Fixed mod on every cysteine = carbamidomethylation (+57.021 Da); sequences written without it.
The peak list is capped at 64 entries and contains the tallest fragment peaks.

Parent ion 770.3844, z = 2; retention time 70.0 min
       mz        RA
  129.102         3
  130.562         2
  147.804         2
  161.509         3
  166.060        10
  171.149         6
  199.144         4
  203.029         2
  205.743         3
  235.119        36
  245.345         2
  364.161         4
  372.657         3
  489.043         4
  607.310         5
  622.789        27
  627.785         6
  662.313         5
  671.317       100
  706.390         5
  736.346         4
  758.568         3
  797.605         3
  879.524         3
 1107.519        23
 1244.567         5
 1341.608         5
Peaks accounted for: 671.317 is y11^2+, 235.119 is internal-PH, 622.789 is y10^2+, 1107.519 is y9, 171.149 is a2, 1244.567 is y10, 662.313 is y11-H2O^2+, 1341.608 is y11, 607.310 is y5, 199.144 is b2, 736.346 is y6, 364.161 is internal-PHE
Leading candidate: VVPHEELETETTR
Confidence in the match: 90%
PTMs: none | Chemical formula: C65H106N18O25 | Calculated mass: 1538.7577 Da | Precursor error: -2.2 ppm | Explained intensity: 81% | Source protein: Enoyl-CoA hydratase domain-containing protein 3, mitochondrial (TRIADDRAFT_27938, B3S2A5) | Observed mass: 1538.754 Da | Residues the ladder does not order: E5-L7, T9-R13

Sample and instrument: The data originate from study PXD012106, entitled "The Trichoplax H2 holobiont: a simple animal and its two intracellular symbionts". The sample analysed here came from Trichoplax sp. H2. Experimental condition: material: whole animals. Peptides were generated by digestion with trypsin. The fragmentation method was HCD, and the measurements were made on Q Exactive.